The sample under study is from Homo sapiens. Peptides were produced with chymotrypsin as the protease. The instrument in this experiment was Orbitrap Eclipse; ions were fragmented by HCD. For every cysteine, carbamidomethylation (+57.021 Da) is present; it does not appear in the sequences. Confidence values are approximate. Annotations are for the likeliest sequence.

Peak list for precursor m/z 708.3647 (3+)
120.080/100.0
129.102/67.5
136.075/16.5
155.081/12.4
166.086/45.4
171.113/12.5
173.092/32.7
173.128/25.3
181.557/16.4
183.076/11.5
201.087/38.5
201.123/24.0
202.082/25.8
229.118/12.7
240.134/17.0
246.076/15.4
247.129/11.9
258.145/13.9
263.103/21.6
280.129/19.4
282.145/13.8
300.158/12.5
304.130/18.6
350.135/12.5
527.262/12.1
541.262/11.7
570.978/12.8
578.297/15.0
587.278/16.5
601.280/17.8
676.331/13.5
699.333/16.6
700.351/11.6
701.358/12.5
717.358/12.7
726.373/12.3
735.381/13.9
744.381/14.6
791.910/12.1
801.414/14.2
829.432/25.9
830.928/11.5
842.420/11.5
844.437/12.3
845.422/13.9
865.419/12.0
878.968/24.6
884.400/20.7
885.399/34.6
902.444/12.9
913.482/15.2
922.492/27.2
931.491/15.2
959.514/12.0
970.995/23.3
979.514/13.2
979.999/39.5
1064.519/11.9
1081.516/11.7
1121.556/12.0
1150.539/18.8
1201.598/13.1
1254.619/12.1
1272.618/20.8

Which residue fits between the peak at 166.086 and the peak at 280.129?
gap=114.043; residue=asparagine (N); residue mass=114.043

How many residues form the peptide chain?
Its length is 20 residues.

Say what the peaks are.
y1 +F: 166.09
y2 +N: 280.13
y9: 922.49
b2 +EA: 201.09
b3 +V: 300.16
b7: 845.42
b11: 1201.60
b12 +A: 1272.62
b14^2 +KS: 744.38
b16^2 +IG: 829.43
b17^2 +V: 878.97
b19^2 +SN: 979.51
y2-NH3: 263.10
y3-NH3: 350.14
b2-H2O: 183.08
b3-H2O: 282.15
b12-H2O: 1254.62
b14-H2O^2: 735.38
b15-H2O^2: 791.91
b18-H2O^2: 913.48
b19-NH3^2: 971.00
a2: 173.09
internal AV: 171.11
internal SI-CO: 173.13
internal SI: 201.12
internal SN: 202.08
internal VE: 229.12
internal EK-H2O: 240.13
internal EK: 258.15
Imm-F: 120.08

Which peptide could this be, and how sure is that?
EAVEKCKDAGLAKSIGVSNF, probability 99%

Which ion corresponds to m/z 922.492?
You are looking at y9 at m/z 922.492, which corresponds to the last 9 residues (AKSIGVSNF), charge 1+.

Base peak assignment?
The peak at m/z 120.080 is Imm-F: the immonium ion of phenylalanine.